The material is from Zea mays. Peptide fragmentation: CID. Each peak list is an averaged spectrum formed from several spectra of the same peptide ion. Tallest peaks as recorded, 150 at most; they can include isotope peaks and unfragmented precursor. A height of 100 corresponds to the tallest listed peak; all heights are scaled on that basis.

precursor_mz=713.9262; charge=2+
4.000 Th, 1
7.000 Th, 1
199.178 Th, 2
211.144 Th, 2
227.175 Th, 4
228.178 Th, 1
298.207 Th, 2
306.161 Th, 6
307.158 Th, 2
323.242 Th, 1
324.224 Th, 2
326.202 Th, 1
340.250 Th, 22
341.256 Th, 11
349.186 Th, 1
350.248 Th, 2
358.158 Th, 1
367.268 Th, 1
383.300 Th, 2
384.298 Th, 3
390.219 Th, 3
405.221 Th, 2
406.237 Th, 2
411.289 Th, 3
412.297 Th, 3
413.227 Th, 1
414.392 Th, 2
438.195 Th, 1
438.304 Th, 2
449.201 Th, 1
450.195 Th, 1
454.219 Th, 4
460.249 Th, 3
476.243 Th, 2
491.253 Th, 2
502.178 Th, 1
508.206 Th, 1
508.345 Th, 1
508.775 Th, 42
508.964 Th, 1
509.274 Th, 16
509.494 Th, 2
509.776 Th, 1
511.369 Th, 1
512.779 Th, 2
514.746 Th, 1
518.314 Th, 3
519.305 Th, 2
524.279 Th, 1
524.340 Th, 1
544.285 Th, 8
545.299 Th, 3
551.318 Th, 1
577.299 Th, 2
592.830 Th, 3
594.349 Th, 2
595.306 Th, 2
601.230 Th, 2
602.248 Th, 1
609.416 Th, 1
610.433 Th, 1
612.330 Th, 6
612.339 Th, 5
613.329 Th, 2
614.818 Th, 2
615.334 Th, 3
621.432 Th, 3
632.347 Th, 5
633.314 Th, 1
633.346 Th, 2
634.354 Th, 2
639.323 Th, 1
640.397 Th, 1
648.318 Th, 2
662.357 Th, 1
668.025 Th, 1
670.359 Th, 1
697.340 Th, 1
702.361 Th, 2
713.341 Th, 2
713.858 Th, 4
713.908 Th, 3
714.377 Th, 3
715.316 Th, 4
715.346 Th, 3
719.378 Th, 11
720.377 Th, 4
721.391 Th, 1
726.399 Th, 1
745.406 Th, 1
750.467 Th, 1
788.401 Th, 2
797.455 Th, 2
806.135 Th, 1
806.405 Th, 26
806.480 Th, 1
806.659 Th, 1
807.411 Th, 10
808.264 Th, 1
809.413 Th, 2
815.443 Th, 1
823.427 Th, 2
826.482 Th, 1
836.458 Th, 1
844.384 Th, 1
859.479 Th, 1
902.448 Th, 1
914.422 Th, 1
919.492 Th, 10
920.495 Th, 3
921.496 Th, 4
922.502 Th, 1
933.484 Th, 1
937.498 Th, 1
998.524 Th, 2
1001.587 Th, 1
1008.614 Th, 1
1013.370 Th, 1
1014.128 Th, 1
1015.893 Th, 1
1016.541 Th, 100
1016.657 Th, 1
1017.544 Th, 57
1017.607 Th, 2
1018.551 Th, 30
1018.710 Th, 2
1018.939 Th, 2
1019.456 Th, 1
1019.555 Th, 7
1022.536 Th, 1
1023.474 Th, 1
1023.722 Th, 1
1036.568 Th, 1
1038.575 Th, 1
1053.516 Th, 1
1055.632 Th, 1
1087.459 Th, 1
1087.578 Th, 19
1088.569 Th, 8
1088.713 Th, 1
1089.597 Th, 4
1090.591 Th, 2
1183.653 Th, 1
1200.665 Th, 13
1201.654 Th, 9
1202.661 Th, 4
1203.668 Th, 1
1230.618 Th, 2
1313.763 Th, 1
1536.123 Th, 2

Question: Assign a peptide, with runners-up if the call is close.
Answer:
1. LLLAPLSSNIVMR (confidence 0.99)

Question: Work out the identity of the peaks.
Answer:
* 306.161 = y2
* 405.221 = y3
* 518.314 = y4
* 632.347 = y5
* 719.378 = y6
* 806.405 = y7
* 919.492 = y8
* 460.249 = y8^2+
* 1016.541 = y9
* 508.775 = y9^2+
* 1087.578 = y10
* 544.285 = y10^2+
* 1200.665 = y11
* 1313.763 = y12
* 227.175 = b2
* 340.250 = b3
* 411.289 = b4
* 508.345 = b5
* 621.432 = b6
* 615.334 = y5-NH3
* 702.361 = y6-NH3
* 788.401 = y7-H2O
* 902.448 = y8-NH3
* 998.524 = y9-H2O
* 1183.653 = y11-NH3
* 199.178 = a2
* 383.300 = a4
* 713.908 = precursor^2+
* 211.144 = int(PL)
* 298.207 = int(LLA)
* 612.330 = int(PLSSNI)
* 228.178 = b2 M+1
* 341.256 = b3 M+1
* 509.274 = y9^2+ M+1
* 509.776 = y9^2+ M+2
* 613.329 = int(PLSSNI) M+1
* 633.346 = y5 M+1
* 720.377 = y6 M+1
* 721.391 = y6 M+2
* 807.411 = y7 M+1
* 920.495 = y8 M+1
* 921.496 = y8 M+2
* 922.502 = y8 M+3
* 1017.544 = y9 M+1
* 1018.551 = y9 M+2
* 1088.569 = y10 M+1
* 1201.654 = y11 M+1
* 1202.661 = y11 M+2
* 1203.668 = y11 M+3

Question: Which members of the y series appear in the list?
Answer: y2, y3, y4, y5, y6, y7, y8, y9, y10, y11 and y12.

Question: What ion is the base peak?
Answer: The identity of the m/z 1016.541 peak is y9: the last 9 residues (PLSSNIVMR), charge 1+.

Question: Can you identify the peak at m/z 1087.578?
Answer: What appears at m/z 1087.578 is y10, namely the last 10 residues (APLSSNIVMR), charge 1+.

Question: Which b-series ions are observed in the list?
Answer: b2, b3, b4, b5 and b6.